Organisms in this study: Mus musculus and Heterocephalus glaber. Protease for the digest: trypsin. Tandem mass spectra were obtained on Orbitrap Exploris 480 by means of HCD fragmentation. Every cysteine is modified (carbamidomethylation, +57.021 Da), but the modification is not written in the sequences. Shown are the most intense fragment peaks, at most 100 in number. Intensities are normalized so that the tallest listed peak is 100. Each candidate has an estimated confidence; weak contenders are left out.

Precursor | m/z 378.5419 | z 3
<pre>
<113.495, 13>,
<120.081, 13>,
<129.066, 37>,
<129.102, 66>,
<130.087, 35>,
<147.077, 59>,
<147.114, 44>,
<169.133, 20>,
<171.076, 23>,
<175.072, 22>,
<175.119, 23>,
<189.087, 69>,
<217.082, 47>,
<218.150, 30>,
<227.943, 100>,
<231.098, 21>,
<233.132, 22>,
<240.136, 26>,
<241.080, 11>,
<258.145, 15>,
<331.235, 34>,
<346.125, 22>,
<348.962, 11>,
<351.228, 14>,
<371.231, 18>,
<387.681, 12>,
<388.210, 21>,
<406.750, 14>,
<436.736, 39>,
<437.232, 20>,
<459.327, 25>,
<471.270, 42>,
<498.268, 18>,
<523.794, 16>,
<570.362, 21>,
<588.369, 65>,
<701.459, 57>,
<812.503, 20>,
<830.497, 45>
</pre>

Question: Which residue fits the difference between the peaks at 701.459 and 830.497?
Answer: The spacing of 129.038 matches glutamate (E), whose residue mass is 129.043.

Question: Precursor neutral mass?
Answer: Neutral mass = 3 × (m/z − 1.00728) = 1132.604 Da.

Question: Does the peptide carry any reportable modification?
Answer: The answer is no.

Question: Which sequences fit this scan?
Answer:
1. SSEEIEKLAK [99%]

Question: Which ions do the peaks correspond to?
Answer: 147.114 (y(1)), 218.150 (y(2)), 331.235 (y(3)), 459.327 (y(4)), 588.369 (y(5)), 701.459 (y(6)), 351.228 (y(6)++), 830.497 (y(7)), 523.794 (y(9)++), 175.072 (b(2)), 129.102 (y(1)-H2O), 130.087 (y(1)-NH3), 570.362 (y(5)-H2O), 812.503 (y(7)-H2O), 406.750 (y(7)-H2O++), 471.270 (y(8)-H2O++), 147.077 (a(2)), 189.087 (internal SE-CO), 217.082 (internal SE), 240.136 (internal EK-H2O), 258.145 (internal EK), 346.125 (internal SEE), 371.231 (internal IEK)

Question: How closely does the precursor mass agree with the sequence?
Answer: The calculated value is m/z 378.5398, and the resulting error is +5.5 ppm.

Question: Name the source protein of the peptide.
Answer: Glycerol kinase (Gk, Q64516, Mus musculus), residues 347 to 356.